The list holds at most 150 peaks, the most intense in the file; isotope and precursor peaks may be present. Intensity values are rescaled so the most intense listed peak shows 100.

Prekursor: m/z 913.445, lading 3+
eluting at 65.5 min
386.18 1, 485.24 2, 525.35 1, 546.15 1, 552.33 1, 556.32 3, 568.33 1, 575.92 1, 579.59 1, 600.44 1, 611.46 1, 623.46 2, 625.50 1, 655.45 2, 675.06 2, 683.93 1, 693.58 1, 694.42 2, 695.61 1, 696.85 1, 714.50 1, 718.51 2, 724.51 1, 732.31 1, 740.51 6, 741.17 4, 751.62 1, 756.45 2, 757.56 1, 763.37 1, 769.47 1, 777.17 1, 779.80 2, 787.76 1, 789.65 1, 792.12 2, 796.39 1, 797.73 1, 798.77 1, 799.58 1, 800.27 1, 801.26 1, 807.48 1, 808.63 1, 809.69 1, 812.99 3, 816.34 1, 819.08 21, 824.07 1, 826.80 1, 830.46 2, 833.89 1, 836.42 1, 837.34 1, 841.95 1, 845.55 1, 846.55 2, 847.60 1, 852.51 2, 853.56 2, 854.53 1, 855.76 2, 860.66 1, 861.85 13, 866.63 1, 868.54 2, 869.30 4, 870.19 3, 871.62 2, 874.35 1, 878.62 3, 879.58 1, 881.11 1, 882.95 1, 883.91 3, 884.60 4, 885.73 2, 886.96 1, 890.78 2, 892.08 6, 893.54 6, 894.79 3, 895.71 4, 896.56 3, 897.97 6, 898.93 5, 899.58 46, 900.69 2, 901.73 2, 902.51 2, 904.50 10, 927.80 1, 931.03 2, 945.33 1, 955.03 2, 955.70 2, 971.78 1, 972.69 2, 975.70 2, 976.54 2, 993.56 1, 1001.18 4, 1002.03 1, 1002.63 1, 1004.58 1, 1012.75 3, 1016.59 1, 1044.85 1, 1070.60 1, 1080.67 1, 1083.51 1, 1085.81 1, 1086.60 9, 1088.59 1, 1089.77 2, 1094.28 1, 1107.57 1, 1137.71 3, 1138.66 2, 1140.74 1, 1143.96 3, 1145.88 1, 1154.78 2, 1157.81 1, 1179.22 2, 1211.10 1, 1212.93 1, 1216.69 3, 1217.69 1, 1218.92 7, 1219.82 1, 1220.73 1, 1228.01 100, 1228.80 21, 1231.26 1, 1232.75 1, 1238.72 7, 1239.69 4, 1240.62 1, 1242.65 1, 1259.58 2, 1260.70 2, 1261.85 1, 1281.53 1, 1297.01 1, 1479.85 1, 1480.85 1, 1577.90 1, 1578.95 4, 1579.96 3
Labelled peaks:
ion	m/z
y6	694.42
y8 +AL	878.62
y11 +GSD	1137.71
y12 +T	1238.72
y14^2+ +LK	740.51
y17^2+ +AAD	869.30
y19^2+ +GD	955.03
y20^2+ +D	1012.75
y22^2+ +DF	1143.96
y24^2+ +PA	1228.01
y24^3+	819.08
y25^3+ +K	861.85
b12	1259.58
y6 isotope	695.61
y8 isotope	879.58
y11 isotope	1138.66
y12 isotope	1239.69
b12 isotope	1260.70
Candidate peptides:
#1 (carb)-LKPADFDGDAADLKTGSDALAAFEEK, probability 0.85
Mods: carbamylation on the N-terminus
Formula: C119H184N30O44
Theoretical neutral mass: 2737.3083 Da
Matched intensity: 38%
Bonds covered: 11 of 25
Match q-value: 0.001
Order taken from the database: P3-A4, D5-F6, G8-D9, A10-D12, L13-K14, G16-D18, A19-L20, A21-K26

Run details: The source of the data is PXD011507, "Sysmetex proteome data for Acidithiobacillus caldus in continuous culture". Sample origin: Acidithiobacillus caldus. Sample conditions: strain: DSM 8584; genome: GCF_000175575.2; setting: axenic continuous culture, 38 °C; medium: Mackintosh basal salt medium with 5 mM potassium tetrathionate, pH 2.0. Digestion of the proteins employed trypsin. Instrument: LTQ Orbitrap Elite; fragmentation: CID. MS2 resolution: low (0.5 m/z tolerance).